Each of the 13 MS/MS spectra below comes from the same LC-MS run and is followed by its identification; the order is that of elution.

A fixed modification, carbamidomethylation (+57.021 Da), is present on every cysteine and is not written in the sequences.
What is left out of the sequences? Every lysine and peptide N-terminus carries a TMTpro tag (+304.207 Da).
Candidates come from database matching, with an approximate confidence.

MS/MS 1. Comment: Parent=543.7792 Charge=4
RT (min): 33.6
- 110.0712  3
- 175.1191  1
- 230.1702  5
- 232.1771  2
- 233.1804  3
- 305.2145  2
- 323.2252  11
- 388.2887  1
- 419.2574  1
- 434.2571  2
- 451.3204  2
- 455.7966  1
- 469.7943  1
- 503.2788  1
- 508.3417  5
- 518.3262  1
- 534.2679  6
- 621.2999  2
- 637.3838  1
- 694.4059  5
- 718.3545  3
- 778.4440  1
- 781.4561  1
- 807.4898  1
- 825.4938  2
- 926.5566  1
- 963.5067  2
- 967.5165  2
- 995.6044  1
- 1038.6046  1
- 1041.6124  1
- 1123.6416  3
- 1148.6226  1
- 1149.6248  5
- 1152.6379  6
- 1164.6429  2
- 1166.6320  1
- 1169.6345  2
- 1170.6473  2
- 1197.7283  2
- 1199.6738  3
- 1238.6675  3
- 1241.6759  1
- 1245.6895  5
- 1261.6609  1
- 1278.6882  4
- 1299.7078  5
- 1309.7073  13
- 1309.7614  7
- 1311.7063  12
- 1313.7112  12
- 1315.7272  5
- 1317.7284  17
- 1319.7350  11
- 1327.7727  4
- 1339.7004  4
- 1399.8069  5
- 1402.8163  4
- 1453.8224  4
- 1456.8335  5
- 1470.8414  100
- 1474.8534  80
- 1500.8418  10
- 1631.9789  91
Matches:
- NVLGHMQQGGNPTPFDR | strong, 90%
Chemical formula: C87[13C]7H147N27[15N]2O28S
Monoisotopic mass: 2171.0867 Da
Cleavages seen: 5 of 16
Species: Rattus norvegicus
Order not fixed by the main ion series: L3-H5, M6-T13, P14-D16
Fragment annotation: y4 at 534.2679 | immonium H at 110.0712 | whole tag at 305.2145 | b5 at 825.4938 | y1 at 175.1191 | b2 at 518.3262 | b1 at 419.2574

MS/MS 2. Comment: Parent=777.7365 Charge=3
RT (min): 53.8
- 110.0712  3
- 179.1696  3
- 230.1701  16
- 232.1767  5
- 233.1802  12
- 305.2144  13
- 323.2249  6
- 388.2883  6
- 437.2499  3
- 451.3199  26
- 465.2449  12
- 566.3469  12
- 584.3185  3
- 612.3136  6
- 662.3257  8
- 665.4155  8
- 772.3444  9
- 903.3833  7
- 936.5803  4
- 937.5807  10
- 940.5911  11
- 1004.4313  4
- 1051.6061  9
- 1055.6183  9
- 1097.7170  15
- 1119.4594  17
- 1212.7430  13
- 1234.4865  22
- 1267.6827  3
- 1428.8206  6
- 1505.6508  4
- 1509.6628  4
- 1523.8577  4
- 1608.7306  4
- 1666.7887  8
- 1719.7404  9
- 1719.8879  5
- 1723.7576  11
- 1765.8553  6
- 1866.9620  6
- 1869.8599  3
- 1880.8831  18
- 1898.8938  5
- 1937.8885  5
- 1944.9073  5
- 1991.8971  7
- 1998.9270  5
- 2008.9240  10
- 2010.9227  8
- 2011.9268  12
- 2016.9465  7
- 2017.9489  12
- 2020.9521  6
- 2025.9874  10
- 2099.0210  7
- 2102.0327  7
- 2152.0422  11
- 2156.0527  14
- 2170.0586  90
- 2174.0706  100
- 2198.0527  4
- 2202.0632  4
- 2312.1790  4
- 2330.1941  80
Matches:
- CFCMTDDKVDK | very strong, 99%
Chemical formula: C81[13C]21H166N18[15N]6O30S3
Monoisotopic mass: 2330.1890 Da
Cleavages seen: 10 of 10
Order not fixed by the main ion series: none
Fragment annotation: y1 at 451.3199 | b7 at 1234.4865 | b10 at 1880.8831 | b6 at 1119.4594 | y4 at 1097.7170 | y5 at 1212.7430 | whole tag at 305.2144 | y2 at 566.3469 | b1 at 465.2449 | b3 at 772.3444 | b8 at 1666.7887 | y3 at 665.4155 | b4 at 903.3833 | y10 at 1866.9620 | b2 at 612.3136 | y7 at 1428.8206 | b9 at 1765.8553 | y9 at 1719.8879 | b5 at 1004.4313 | a1 at 437.2499 | a2 at 584.3185

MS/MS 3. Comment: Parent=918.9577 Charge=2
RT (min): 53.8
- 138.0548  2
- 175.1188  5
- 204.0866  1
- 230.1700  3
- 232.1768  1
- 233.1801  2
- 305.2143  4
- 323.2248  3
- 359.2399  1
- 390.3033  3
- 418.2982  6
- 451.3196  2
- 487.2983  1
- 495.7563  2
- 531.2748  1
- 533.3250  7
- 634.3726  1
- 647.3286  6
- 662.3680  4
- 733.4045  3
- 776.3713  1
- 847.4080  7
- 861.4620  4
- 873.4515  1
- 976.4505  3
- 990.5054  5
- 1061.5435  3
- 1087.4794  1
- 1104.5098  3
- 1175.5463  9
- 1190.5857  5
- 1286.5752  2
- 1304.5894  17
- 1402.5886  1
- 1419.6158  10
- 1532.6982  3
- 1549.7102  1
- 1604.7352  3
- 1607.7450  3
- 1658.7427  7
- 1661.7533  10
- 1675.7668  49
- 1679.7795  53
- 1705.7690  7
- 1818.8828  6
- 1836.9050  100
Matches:
- LDEAQEAECQALR | very strong, 99%
Chemical formula: C69[13C]7H126N20[15N]2O28S
Monoisotopic mass: 1835.9008 Da
Cleavages seen: 12 of 12
Species: Rattus norvegicus
Order not fixed by the main ion series: none
Fragment annotation: precursor at 1836.9050 | y11 at 1304.5894 | y12 at 1419.6158 | y10 at 1175.5463 | b2 at 533.3250 | y7 at 847.4080 | b1 at 418.2982 | y5 at 647.3286 | y1 at 175.1188 | b8 at 1190.5857 | b6 at 990.5054 | b5 at 861.4620 | whole tag at 305.2143 | b3 at 662.3680 | b4 at 733.4045 | y9 at 1104.5098 | b11-NH3 at 1532.6982 | y8 at 976.4505 | b7 at 1061.5435 | a1 at 390.3033 | y11-H2O at 1286.5752 | y6 at 776.3713 | y12-NH3 at 1402.5886 | y3 at 359.2399 | y9-NH3 at 1087.4794 | a3 at 634.3726 | b11 at 1549.7102 | y4 at 487.2983

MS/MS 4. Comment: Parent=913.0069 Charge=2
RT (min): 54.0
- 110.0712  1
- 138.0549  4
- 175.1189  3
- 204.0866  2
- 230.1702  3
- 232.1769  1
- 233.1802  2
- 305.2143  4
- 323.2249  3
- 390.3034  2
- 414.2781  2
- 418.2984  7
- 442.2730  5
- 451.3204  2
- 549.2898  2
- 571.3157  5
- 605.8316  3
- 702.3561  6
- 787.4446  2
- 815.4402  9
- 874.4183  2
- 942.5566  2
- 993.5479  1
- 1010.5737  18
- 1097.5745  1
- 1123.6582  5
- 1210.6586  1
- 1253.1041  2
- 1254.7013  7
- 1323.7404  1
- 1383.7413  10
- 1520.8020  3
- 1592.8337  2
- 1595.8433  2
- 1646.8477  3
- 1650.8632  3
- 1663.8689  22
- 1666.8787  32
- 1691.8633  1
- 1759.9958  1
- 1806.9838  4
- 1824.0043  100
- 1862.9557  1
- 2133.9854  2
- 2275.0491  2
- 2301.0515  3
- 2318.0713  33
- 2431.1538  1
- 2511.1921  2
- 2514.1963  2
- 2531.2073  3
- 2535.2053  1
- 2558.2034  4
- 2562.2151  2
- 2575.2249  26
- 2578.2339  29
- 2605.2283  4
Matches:
- HEMLPANLIQAQR | very strong, 99%
Chemical formula: C73[13C]7H134N22[15N]2O22S
Monoisotopic mass: 1824.0001 Da
Cleavages seen: 8 of 12
Order not fixed by the main ion series: P5-N7, Q10-Q12
Fragment annotation: y9 at 1010.5737 | y12 at 1383.7413 | b4 at 815.4402 | y11 at 1254.7013 | b3 at 702.3561 | b1 at 442.2730 | b2 at 571.3157 | y10 at 1123.6582 | whole tag at 305.2143 | y1 at 175.1189 | b8 2+ at 605.8316 | b7 2+ at 549.2898 | a4 at 787.4446 | a1 at 414.2781 | immonium H at 110.0712 | b9 at 1323.7404 | b8 at 1210.6586 | y9-NH3 at 993.5479 | b7 at 1097.5745

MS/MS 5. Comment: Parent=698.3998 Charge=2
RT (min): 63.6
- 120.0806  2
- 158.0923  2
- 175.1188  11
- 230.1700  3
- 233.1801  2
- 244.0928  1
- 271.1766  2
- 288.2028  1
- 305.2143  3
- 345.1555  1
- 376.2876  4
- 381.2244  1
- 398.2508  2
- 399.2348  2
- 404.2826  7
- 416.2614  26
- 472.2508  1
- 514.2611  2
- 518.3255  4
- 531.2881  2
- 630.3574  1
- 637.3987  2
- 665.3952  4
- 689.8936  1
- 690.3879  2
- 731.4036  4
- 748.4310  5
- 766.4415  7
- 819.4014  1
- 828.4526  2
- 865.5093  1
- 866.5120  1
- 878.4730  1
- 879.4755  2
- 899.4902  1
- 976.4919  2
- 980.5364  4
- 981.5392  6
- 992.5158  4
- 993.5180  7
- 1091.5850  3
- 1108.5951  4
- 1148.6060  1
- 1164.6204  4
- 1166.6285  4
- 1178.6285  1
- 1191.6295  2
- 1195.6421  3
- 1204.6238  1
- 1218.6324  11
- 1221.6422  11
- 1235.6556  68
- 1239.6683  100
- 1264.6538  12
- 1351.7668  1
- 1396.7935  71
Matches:
- VNFTVDQIR | very strong, 99%
Chemical formula: C56[13C]7H103N15[15N]2O18
Monoisotopic mass: 1394.7843 Da
Cleavages seen: 8 of 8
Species: Rattus norvegicus
Order not fixed by the main ion series: none
Fragment annotation: y3 at 416.2614 | y1 at 175.1188 | b4 at 766.4415 | b1 at 404.2826 | b4-H2O at 748.4310 | b3 at 665.3952 | b2 at 518.3255 | y8 at 992.5158 | a1 at 376.2876 | b6 at 980.5364 | b7 at 1108.5951 | y6 at 731.4036 | whole tag at 305.2143 | y1-NH3 at 158.0923 | y3-NH3 at 399.2348 | y4 at 531.2881 | y3-H2O at 398.2508 | y2-NH3 at 271.1766 | y4-NH3 at 514.2611 | immonium F at 120.0806 | a3 at 637.3987 | y7 at 878.4730 | y2 at 288.2028 | y5 at 630.3574 | b5 at 865.5093

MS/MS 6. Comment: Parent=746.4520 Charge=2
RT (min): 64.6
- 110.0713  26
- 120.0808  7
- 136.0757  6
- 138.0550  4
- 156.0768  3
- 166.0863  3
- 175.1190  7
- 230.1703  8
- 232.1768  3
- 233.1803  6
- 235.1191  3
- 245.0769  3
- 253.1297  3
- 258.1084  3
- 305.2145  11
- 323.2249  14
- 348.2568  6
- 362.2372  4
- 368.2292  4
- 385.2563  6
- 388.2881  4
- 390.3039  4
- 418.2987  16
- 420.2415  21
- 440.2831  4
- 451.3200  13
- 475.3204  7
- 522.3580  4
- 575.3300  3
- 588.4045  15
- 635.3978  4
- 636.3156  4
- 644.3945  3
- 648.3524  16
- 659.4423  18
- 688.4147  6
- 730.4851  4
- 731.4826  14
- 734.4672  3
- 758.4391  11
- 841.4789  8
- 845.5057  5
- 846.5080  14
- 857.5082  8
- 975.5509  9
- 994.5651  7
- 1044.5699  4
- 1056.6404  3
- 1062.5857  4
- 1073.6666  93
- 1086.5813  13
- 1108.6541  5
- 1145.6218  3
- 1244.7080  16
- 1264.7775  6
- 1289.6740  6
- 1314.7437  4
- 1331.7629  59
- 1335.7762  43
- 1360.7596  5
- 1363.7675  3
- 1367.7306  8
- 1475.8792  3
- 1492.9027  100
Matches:
- DPLQVHLPLR | strong, 90%
Chemical formula: C62[13C]7H115N17[15N]2O17
Monoisotopic mass: 1490.8894 Da
Cleavages seen: 6 of 9
Species: Rattus norvegicus
Order not fixed by the main ion series: P2-Q4, P8-L9
Fragment annotation: immonium H at 110.0713 | b1 at 420.2415 | whole tag at 305.2145 | b4 at 758.4391 | b5 at 857.5082 | y1 at 175.1190 | b6 at 994.5651 | y3 at 385.2563 | y7-NH3 at 845.5057 | y3-NH3 at 368.2292 | y5 at 635.3978 | y6 at 734.4672

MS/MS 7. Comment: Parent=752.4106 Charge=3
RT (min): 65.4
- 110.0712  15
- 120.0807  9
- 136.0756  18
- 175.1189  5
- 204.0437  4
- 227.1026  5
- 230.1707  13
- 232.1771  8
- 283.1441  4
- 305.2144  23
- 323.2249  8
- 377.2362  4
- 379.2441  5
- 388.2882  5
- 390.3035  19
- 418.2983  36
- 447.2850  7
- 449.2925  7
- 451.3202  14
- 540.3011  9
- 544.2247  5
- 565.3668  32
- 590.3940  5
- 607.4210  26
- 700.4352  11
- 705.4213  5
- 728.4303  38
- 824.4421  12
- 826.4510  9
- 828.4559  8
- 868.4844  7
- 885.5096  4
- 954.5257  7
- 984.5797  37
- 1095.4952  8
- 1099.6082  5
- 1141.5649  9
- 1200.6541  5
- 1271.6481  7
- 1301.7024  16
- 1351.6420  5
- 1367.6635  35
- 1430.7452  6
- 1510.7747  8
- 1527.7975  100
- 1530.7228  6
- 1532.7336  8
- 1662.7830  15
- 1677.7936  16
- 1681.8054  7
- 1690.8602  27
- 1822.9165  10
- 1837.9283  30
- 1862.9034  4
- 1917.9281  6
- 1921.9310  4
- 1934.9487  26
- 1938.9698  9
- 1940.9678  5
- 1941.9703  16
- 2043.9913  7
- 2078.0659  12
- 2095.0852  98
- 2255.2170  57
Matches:
- IFYPETTDVYDRK | very strong, 99%
Chemical formula: C92[13C]14H161N19[15N]4O30
Monoisotopic mass: 2254.2131 Da
Cleavages seen: 11 of 12
Order not fixed by the main ion series: Y10-D11
Fragment annotation: y10 at 1527.7975 | precursor at 2255.2170 | b3 at 728.4303 | y5 at 984.5797 | b1 at 418.2983 | b2 at 565.3668 | y12 at 1837.9283 | y11 at 1690.8602 | y2 at 607.4210 | whole tag at 305.2144 | a1 at 390.3035 | immonium Y at 136.0756 | y8 at 1301.7024 | y1 at 451.3202 | a3 at 700.4352 | immonium F at 120.0807 | y10-NH3 at 1510.7747 | b5 at 954.5257 | b8 at 1271.6481 | y4-NH3 at 868.4844 | y9 at 1430.7452 | y6 at 1099.6082 | int(PE) at 227.1026 | y7 at 1200.6541 | y3-NH3 at 705.4213 | y2-NH3 at 590.3940 | int(PETTD) at 544.2247 | y4 at 885.5096

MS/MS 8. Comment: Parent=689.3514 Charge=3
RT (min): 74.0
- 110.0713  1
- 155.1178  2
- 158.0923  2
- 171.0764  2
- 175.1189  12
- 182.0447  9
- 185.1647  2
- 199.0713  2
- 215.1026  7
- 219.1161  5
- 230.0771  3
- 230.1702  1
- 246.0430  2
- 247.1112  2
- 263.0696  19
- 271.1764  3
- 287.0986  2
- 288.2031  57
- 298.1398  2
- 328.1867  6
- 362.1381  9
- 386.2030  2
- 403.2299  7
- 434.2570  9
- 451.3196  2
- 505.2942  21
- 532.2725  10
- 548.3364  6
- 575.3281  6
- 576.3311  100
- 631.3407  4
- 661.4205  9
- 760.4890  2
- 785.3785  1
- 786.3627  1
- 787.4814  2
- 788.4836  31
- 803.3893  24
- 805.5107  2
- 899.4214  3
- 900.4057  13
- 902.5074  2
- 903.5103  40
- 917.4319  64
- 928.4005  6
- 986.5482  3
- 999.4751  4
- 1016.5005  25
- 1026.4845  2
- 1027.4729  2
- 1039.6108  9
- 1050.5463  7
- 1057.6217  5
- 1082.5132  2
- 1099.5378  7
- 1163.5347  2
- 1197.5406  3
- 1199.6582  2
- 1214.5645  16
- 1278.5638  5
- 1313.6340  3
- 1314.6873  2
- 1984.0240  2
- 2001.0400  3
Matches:
- EAALVDM[+15.9949]VNDGVEDLR | very strong, 99%
Chemical formula: C80[13C]7H145N21[15N]2O32S
Monoisotopic mass: 2065.0322 Da
Cleavages seen: 13 of 15
Order not fixed by the main ion series: L4-V5, D10-G11
Fragment annotation: b3 at 576.3311 | y8 at 917.4319 | y2 at 288.2031 | b6 at 903.5103 | b5 at 788.4836 | y9 at 1016.5005 | y7 at 803.3893 | b2 at 505.2942 | int(DM[+15.9949]) at 263.0696 | y11-CH4SO at 1214.5645 | y8-NH3 at 900.4057 | y1 at 175.1189 | y4 at 532.2725 | int(VDM[+15.9949]) at 362.1381 | b1 at 434.2570 | y3 at 403.2299 | int(VD) at 215.1026 | y10-CH4SO at 1099.5378 | b7 at 1050.5463 | int(LVD) at 328.1867 | a3 at 548.3364 | y11 at 1278.5638 | int(M[+15.9949]V-CO) at 219.1161 | y5 at 631.3407 | y9-NH3 at 999.4751 | y8-H2O at 899.4214 | b7-CH4SO at 986.5482 | y12-CH4SO at 1313.6340 | y2-NH3 at 271.1764 | int(ND) at 230.0771 | a5 at 760.4890 | y1-NH3 at 158.0923 | y10 at 1163.5347 | int(NDG) at 287.0986 | b9-CH4SO at 1199.6582 | b10-CH4SO at 1314.6873 | y3-NH3 at 386.2030 | int(M[+15.9949]V) at 247.1112 | y7-H2O at 785.3785 | y7-NH3 at 786.3627

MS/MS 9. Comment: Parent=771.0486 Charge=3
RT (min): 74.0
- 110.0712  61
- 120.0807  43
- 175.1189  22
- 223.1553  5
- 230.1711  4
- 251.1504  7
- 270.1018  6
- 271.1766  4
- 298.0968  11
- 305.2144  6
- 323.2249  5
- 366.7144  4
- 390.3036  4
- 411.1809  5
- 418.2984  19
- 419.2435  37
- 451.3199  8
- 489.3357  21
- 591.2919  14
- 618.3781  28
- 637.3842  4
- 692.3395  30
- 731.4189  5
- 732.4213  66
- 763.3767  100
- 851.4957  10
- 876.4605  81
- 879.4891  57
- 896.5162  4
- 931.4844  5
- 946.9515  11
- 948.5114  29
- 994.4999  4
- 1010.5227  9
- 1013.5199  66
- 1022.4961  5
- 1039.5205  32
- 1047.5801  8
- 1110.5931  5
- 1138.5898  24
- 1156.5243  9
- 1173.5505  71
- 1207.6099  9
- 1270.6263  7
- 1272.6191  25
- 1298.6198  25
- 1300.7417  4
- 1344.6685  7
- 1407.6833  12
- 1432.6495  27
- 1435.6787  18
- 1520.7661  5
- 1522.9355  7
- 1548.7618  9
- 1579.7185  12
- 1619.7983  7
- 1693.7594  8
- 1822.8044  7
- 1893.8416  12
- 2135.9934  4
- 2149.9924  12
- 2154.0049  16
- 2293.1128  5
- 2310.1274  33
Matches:
- LAENFCVCHLATGDMLR | very strong, 99%
Chemical formula: C92[13C]7H160N26[15N]2O29S3
Monoisotopic mass: 2310.1244 Da
Cleavages seen: 14 of 16
Species: Rattus norvegicus
Order not fixed by the main ion series: G13-D14, M15-L16
Fragment annotation: y7 at 763.3767 | y8 at 876.4605 | y10 at 1173.5505 | y9 at 1013.5199 | b4 at 732.4213 | immonium H at 110.0712 | b5 at 879.4891 | immonium F at 120.0807 | y3 at 419.2435 | b6 at 1039.5205 | y6 at 692.3395 | b3 at 618.3781 | y12 at 1432.6495 | b8 at 1298.6198 | y11 at 1272.6191 | b7 at 1138.5898 | y1 at 175.1189 | b2 at 489.3357 | b1 at 418.2984 | b9 at 1435.6787 | y5 at 591.2919 | y13 at 1579.7185 | a9 at 1407.6833 | y16 at 1893.8416 | b14 2+ at 946.9515 | int(CH) at 298.0968 | a5 at 851.4957 | b10 at 1548.7618 | y10-NH3 at 1156.5243 | y14 at 1693.7594 | a8 at 1270.6263 | b11 at 1619.7983 | y15 at 1822.8044 | int(HL) at 251.1504 | int(CH-CO) at 270.1018 | whole tag at 305.2144 | int(HL-CO) at 223.1553 | b6-NH3 at 1022.4961 | int(CHL) at 411.1809 | a10 at 1520.7661 | a7 at 1110.5931 | a1 at 390.3036 | y2-NH3 at 271.1766

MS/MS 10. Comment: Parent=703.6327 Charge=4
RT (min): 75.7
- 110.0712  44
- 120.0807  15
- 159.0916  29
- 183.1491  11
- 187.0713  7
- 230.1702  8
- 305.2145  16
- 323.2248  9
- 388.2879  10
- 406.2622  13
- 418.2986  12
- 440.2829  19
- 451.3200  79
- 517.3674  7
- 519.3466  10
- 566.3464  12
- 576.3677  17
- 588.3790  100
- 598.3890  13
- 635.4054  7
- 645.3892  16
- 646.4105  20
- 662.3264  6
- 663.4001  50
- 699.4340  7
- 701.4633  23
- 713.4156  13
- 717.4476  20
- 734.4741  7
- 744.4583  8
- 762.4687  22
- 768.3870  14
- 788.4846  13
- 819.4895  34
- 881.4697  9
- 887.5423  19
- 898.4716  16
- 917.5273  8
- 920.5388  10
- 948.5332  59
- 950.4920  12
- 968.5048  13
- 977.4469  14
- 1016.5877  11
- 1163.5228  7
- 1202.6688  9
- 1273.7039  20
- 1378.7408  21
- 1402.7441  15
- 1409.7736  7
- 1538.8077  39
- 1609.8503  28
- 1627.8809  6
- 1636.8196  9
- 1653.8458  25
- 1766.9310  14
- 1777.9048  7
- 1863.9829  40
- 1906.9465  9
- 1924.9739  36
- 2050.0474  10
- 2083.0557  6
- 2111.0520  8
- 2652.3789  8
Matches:
- TLGSVGEPINHEAWEWLHK | very strong, 99%
Chemical formula: C117[13C]14H197N29[15N]4O35
Monoisotopic mass: 2810.5001 Da
Cleavages seen: 17 of 18
Species: Rattus norvegicus
Order not fixed by the main ion series: N10-H11
Fragment annotation: y2 at 588.3790 | y1 at 451.3200 | b7 at 948.5332 | b4 at 663.4001 | immonium H at 110.0712 | y12 at 1863.9829 | b12 at 1538.8077 | b15 at 1924.9739 | b6 at 819.4895 | immonium W at 159.0916 | b13 at 1609.8503 | y10 at 1653.8458 | y3 at 701.4633 | b5 at 762.4687 | y7 at 1273.7039 | y4 at 887.5423 | b3 at 576.3677 | whole tag at 305.2145 | b14 2+ at 898.4716 | b4-H2O at 645.3892 | y8 at 1402.7441 | y11 at 1766.9310 | b1 at 406.2622 | y5 at 1016.5877 | a7 at 920.5388 | y14 at 2050.0474 | b2 at 519.3466 | y6 at 1202.6688 | b15-H2O at 1906.9465 | y10-NH3 at 1636.8196 | b5-H2O at 744.4583 | b16 at 2111.0520 | b11 at 1409.7736 | a4 at 635.4054 | a5 at 734.4741 | b14-H2O at 1777.9048 | int(GE) at 187.0713 | int(PINHEA) at 662.3264 | a16 at 2083.0557

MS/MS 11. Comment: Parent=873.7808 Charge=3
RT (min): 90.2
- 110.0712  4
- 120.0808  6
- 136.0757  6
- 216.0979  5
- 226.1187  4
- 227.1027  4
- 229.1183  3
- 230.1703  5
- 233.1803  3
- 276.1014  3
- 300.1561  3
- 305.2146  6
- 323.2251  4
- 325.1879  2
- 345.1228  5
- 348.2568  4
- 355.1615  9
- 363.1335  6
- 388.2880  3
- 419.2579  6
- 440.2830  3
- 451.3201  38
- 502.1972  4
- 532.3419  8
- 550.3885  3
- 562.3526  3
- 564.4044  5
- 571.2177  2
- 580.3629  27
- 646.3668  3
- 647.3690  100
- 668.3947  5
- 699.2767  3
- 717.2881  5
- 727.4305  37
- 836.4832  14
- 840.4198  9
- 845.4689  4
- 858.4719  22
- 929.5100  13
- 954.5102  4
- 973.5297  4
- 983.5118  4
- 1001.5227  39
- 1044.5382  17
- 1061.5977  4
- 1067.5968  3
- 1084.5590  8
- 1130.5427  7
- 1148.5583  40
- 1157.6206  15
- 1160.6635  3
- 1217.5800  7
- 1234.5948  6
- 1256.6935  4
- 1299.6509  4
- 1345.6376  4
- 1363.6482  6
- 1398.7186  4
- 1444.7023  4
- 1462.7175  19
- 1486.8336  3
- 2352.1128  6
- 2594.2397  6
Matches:
- NLDPEQM[+15.9949]SQVLDAMFEK | very strong, 99%
Chemical formula: C101[13C]14H185N23[15N]4O37S2
Monoisotopic mass: 2618.3217 Da
Cleavages seen: 13 of 16
Species: Rattus norvegicus
Order not fixed by the main ion series: P4-Q6, S8-Q9
Fragment annotation: b3 at 647.3690 | b7 at 1148.5583 | b6 at 1001.5227 | y1 at 451.3201 | y3 at 727.4305 | y2 at 580.3629 | y4 at 858.4719 | b10 at 1462.7175 | y6 at 1044.5382 | y7 at 1157.6206 | y5 at 929.5100 | int(PEQ) at 355.1615 | b2 at 532.3419 | b7-CH4SO at 1084.5590 | b8-H2O at 1217.5800 | b7-H2O at 1130.5427 | immonium F at 120.0808 | whole tag at 305.2146 | b9 at 1363.6482 | int(QM[+15.9949]S) at 363.1335 | b1 at 419.2579 | int(PEQM[+15.9949]SQ) at 717.2881 | int(SQ) at 216.0979 | int(QM[+15.9949]S-H2O) at 345.1228 | y8 at 1256.6935 | b10-CH4SO at 1398.7186 | b9-H2O at 1345.6376 | int(PEQM[+15.9949]) at 502.1972 | b6-H2O at 983.5118 | int(PE) at 227.1027 | b10-H2O at 1444.7023 | b9-CH4SO at 1299.6509 | a6 at 973.5297 | y2-H2O at 562.3526 | int(LDA) at 300.1561 | int(LD) at 229.1183 | int(QM[+15.9949]) at 276.1014

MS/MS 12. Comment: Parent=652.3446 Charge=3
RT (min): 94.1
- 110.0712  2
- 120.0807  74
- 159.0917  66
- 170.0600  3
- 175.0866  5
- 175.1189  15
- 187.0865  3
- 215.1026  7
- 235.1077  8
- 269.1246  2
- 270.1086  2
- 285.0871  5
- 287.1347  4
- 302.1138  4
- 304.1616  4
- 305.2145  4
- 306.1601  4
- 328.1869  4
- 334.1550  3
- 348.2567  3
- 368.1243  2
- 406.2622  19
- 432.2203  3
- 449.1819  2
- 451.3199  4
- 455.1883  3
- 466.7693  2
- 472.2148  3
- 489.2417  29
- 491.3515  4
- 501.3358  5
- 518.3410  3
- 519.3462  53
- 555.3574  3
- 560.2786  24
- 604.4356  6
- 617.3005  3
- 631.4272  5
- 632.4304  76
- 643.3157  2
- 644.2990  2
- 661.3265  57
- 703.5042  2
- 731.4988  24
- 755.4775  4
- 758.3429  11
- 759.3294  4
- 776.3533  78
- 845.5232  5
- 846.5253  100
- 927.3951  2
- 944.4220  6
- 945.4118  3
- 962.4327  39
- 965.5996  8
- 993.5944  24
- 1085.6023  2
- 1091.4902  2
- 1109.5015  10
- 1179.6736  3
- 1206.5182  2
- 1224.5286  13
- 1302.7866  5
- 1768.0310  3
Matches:
- TILVDFWDTAGQER | very strong, 99%
Chemical formula: C82[13C]7H136N20[15N]2O27
Monoisotopic mass: 1954.0121 Da
Cleavages seen: 13 of 13
Order not fixed by the main ion series: none
Fragment annotation: b5 at 846.5253 | y7 at 776.3533 | b3 at 632.4304 | immonium F at 120.0807 | immonium W at 159.0917 | y6 at 661.3265 | b2 at 519.3462 | y8 at 962.4327 | y4 at 489.2417 | b6 at 993.5944 | y5 at 560.2786 | b4 at 731.4988 | b1 at 406.2622 | y1 at 175.1189 | y10 at 1224.5286 | y7-H2O at 758.3429 | y9 at 1109.5015 | a6 at 965.5996 | int(VD) at 215.1026 | a3 at 604.4356 | y8-H2O at 944.4220 | b2-H2O at 501.3358 | a2 at 491.3515 | int(LVD) at 328.1869 | y2 at 304.1616 | int(WD) at 302.1138 | y7-NH3 at 759.3294 | int(FW-CO) at 306.1601 | whole tag at 305.2145 | y2-NH3 at 287.1347 | y4-NH3 at 472.2148 | y3 at 432.2203 | b7 at 1179.6736 | int(FW) at 334.1550 | y8-NH3 at 945.4118 | int(DFW) at 449.1819 | y9-H2O at 1091.4902 | y6-H2O at 643.3157 | y6-NH3 at 644.2990 | y10-H2O at 1206.5182 | a4 at 703.5042

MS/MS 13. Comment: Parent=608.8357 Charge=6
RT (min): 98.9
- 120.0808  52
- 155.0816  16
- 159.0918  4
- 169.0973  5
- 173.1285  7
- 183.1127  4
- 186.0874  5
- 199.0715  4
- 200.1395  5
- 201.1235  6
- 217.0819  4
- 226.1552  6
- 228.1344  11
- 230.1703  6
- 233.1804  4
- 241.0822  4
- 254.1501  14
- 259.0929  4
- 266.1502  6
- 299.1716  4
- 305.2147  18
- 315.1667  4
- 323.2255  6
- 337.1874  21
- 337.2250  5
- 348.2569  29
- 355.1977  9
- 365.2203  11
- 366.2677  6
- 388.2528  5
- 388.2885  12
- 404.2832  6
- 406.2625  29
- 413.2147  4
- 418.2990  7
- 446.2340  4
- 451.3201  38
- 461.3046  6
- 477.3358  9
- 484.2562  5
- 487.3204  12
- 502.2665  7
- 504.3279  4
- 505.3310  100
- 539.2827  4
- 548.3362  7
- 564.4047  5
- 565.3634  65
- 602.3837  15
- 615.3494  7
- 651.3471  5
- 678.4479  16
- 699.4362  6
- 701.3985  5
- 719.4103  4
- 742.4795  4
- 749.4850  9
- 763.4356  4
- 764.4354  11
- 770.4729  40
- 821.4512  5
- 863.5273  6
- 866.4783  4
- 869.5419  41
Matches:
- TVPPAVPGVTFLSGGQSEEEASINLNAINK | strong, 90%
Chemical formula: C149[13C]14H265N37[15N]4O52
Monoisotopic mass: 3646.9703 Da
Cleavages seen: 11 of 29
Order not fixed by the main ion series: P7-L25
Fragment annotation: b2 at 505.3310 | y2 at 565.3634 | immonium F at 120.0808 | b6 at 869.5419 | b5 at 770.4729 | y1 at 451.3201 | b1 at 406.2625 | whole tag at 305.2147 | int(PG) at 155.0816 | y3 at 678.4479 | b3 at 602.3837 | int(VPG) at 254.1501 | b2-H2O at 487.3204 | int(IN) at 228.1344 | int(VPPA) at 365.2203 | int(PGVT) at 355.1977 | a2 at 477.3358 | y4 at 749.4850 | y2-NH3 at 548.3362 | int(VT-CO) at 173.1285 | int(PGVTFL) at 615.3494 | int(PGVTF) at 502.2665 | y5 at 863.5273 | b4 at 699.4362 | int(PPA) at 266.1502 | int(VT) at 201.1235 | int(IN-CO) at 200.1395 | int(GQ) at 186.0874 | int(PA) at 169.0973 | a5 at 742.4795 | int(EE-H2O) at 241.0822 | int(LNA) at 299.1716 | int(SE) at 217.0819 | int(EE) at 259.0929 | int(SIN) at 315.1667 | int(NLNA) at 413.2147 | int(SE-H2O) at 199.0715 | int(VT-H2O) at 183.1127

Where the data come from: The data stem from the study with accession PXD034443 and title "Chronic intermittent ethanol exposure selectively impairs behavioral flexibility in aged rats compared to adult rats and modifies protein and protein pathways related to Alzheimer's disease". organism=Rattus norvegicus. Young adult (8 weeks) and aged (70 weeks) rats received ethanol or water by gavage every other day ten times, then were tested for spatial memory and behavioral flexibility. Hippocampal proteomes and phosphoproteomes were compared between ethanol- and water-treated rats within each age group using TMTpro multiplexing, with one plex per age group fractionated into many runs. Conditions of this sample: material: hippocampus; time: aged (70 weeks old at start); tmt mix: ethanol gavage and water gavage rats; fraction: 6. Proteins were cut into peptides with trypsin. Tandem mass spectra were obtained on Q Exactive HF.